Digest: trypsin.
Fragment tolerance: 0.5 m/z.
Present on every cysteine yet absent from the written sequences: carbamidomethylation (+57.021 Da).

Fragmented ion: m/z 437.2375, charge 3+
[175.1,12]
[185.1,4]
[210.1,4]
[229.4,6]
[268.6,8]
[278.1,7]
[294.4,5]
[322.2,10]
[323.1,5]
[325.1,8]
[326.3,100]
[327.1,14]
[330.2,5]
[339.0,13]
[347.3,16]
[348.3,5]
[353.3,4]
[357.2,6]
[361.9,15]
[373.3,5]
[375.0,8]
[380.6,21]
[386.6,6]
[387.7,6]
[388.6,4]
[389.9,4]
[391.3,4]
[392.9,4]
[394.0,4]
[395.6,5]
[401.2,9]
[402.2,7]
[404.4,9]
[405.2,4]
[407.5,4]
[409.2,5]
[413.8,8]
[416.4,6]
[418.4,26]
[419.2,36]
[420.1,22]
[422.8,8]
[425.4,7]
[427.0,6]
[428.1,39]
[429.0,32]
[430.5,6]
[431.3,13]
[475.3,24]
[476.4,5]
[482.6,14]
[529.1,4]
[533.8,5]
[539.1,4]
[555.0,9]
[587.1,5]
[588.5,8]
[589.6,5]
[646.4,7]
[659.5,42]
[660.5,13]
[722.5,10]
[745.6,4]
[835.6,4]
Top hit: HRIEDALQATR
ID confidence: 0.99
Elemental formula: C54H92N20O18
Bonds covered: 8 of 10
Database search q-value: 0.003
Residues the ladder does not order: I3-E4, A9-T10
Assignments:
mz,ion
175.1,y1
268.6,b4^2+
294.4,b2
326.3,b5^2+
347.3,y3
361.9,b6^2+
418.4,b7^2+
431.3,parent-H2O^3+
475.3,y4
476.4,y4 iso1
482.6,b8^2+
587.1,y10^2+
588.5,y5
659.5,y6
660.5,y6 iso1
722.5,b6
835.6,b7